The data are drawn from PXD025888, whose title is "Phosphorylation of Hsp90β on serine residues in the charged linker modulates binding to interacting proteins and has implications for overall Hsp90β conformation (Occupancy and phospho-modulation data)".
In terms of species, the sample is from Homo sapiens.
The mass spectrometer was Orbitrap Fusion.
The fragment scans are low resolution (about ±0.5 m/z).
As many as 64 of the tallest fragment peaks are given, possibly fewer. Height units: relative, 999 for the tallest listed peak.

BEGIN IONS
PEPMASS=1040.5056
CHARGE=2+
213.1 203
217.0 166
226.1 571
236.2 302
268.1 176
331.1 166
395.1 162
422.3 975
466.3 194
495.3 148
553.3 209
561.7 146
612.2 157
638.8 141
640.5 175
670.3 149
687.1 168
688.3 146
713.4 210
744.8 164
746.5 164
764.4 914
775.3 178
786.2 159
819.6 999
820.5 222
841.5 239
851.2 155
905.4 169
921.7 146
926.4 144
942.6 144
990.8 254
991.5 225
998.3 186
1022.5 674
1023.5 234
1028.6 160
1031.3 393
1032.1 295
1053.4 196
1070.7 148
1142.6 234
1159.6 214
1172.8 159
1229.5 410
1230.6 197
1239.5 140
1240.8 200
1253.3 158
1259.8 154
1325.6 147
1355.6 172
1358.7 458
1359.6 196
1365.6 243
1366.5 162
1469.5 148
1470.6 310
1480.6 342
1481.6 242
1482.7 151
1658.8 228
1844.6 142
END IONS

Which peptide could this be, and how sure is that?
{"VK[+8.0142]TEQQESDSVQC[+57.0215]MPVAK[+8.0142]": 0.99}

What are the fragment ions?
mz,ion
226.1,y(2)
236.2,b(2)
422.3,y(4)
466.3,b(4)
553.3,y(5)
713.4,y(6)
764.4,b(13)^2+
841.5,y(7)
991.5,y(17)^2+
1031.3,p-H2O^2+
1053.4,b(9)
1142.6,y(10)
1229.5,y(11)
1230.6,y(11) 13C
1239.5,b(11)
1358.7,y(12)
1359.6,y(12) 13C
1658.8,b(14)

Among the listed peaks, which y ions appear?
y2, y4, y5, y6, y7, y10, y11, y12 and y17.

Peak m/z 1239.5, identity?
The ion b(11) gives the peak at m/z 1239.5; it corresponds to the first 11 residues (VKTEQQESDSV), charge 1+.

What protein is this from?
Nucleus accumbens-associated protein 1 (NACC1, Q96RE7), residues 166 to 183.